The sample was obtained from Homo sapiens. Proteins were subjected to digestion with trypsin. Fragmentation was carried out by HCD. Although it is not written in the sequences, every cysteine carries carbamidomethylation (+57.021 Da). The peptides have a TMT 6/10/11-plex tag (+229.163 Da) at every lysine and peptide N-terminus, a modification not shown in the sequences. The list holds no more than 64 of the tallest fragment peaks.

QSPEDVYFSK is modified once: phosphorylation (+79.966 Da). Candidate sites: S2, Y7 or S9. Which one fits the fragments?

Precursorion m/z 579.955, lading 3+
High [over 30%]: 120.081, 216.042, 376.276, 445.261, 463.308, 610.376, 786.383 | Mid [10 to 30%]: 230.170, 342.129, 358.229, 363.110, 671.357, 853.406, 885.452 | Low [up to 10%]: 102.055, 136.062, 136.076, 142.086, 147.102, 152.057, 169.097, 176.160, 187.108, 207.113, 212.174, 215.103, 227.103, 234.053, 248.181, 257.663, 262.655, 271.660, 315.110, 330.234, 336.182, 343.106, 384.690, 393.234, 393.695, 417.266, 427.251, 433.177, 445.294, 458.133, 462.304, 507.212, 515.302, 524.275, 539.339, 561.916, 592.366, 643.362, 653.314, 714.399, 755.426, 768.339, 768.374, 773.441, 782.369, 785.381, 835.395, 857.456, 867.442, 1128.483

Checked against y2+ at 463.308, y3+ at 610.376 and b7+ at 1128.483: Y7 fits, no fit for S9. The modification must be on Y7, not on S2, to fit b2+ at 445.261, b5+ at 786.383 and y4+ at 853.406. The site is Y7, that is, QSPEDVY[+79.9663]FSK.

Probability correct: 99%
Interpreted peaks: 376.276 y1+; 463.308 y2+; 610.376 y3+; 853.406 y4+; 358.229 b1+; 445.261 b2+; 671.357 b4+; 786.383 b5+; 885.452 b6+; 1128.483 b7+; 445.294 y2-H2O+; 592.366 y3-H2O+; 835.395 y4-H2O+; 427.251 b2-H2O+; 768.374 b5-H2O+; 867.442 b6-H2O+; 330.234 a1+; 417.266 a2+; 643.362 a4+; 857.456 a6+; 187.108 internal DV-CO; 215.103 internal DV; 227.103 internal PE; 315.110 internal VY[+79.9663]-CO; 342.129 internal PED; 343.106 internal VY[+79.9663]; 458.133 internal DVY[+79.9663]; 102.055 imm E; 120.081 imm F; 136.076 imm Y; 216.042 imm Y(ph); 230.170 cleaved tag